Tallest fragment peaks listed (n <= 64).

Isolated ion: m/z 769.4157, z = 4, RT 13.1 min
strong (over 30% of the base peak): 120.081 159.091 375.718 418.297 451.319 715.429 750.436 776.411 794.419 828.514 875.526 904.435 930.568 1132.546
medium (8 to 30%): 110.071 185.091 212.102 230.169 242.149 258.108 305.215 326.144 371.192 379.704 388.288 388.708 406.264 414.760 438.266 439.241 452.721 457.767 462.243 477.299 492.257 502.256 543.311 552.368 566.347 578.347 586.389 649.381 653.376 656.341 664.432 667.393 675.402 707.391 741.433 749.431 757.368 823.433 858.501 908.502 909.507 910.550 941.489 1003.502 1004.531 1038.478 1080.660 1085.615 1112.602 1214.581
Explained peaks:
451.319 y1
566.347 y2
653.376 y3
750.436 y4
375.718 y4++
908.502 y6
418.297 b1
586.389 b3
715.429 b4
828.514 b5
1085.615 b7
909.507 b14++
371.192 ELQ internal
492.257 PGLSH internal
110.071 imm(H)
159.091 imm(W)
305.215 intact tag
Peptide: (+304.21)-LPAELQELPGLSHQYWSAPSDK(+304.21)
Confidence in the match: 99%
Modified residues: a TMTpro tag on the N-terminus and a TMTpro tag on K22 | Molecular formula: C128[13C]14H218N30[15N]4O41 | Share of listed intensity explained: 36% | Species: Homo sapiens | Precursor neutral mass: 3073.634 Da | Order not fixed by the main ion series: P2-A3, Q6-E7, L8-Q14, Y15-W16, S17-A18

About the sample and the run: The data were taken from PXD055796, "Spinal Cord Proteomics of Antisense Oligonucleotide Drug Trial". Derived from Homo sapiens. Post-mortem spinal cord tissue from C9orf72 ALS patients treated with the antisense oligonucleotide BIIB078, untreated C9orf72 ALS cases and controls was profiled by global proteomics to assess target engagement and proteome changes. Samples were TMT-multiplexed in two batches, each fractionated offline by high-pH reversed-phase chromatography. Sample conditions: run type: fraction series; material: spinal cord tissue; extract: high-pH reversed-phase peptide fraction; fraction: 05. Digestion of the proteins employed trypsin. Instrument: Orbitrap Astral (fragmentation by HCD).